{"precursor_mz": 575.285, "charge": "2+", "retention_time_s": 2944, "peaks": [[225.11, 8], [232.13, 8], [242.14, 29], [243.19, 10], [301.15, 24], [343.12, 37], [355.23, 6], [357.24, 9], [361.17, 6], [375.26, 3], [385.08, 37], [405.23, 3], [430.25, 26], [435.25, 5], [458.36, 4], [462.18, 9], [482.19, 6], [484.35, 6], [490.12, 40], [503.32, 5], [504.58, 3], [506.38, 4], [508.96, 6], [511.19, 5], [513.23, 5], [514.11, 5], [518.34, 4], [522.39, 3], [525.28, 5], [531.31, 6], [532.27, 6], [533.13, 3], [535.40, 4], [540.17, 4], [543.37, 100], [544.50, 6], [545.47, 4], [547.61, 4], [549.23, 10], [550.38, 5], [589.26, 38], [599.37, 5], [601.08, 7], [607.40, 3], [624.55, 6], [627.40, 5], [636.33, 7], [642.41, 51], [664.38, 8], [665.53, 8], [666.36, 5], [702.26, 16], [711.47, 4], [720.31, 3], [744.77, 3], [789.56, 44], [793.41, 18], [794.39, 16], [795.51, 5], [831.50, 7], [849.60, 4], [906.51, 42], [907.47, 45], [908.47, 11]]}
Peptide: EGC[Propionamide]FVLEGPK 90%
Mods: propionamide on C3 | Monoisotopic mass: 1148.5536 Da | Intensity explained: 54% | Residues the ladder does not order: E1-C3, P9-K10
What each peak is: 301.15 [y3], 343.12 [b3-H2O], 361.17 [b3], 430.25 [y4], 490.12 [b4-H2O], 525.28 [y5-H2O], 543.37 [y5], 544.50 [y5 isotope], 589.26 [b5-H2O], 607.40 [b5], 642.41 [y6], 702.26 [b6-H2O], 720.31 [b6], 789.56 [y7], 831.50 [b7-H2O], 906.51 [b8]

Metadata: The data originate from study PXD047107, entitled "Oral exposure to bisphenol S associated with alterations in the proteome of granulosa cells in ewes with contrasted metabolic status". The sample derives from Ovis aries. The study examines how chronic oral bisphenol S exposure (0 or 50 µg/kg/day) affects the granulosa cell proteome of ewes on restricted or well-fed diets, in a 2x2 design with 4 pooled biological replicates per group. Sample conditions: strain: Ile-de-France; material: granulosa cells from preovulatory follicles; fraction: gel band 1. Proteolytic enzyme: trypsin. MS/MS acquired on LTQ Orbitrap Velos. Low-resolution MS/MS; allow 0.5 m/z on fragment masses.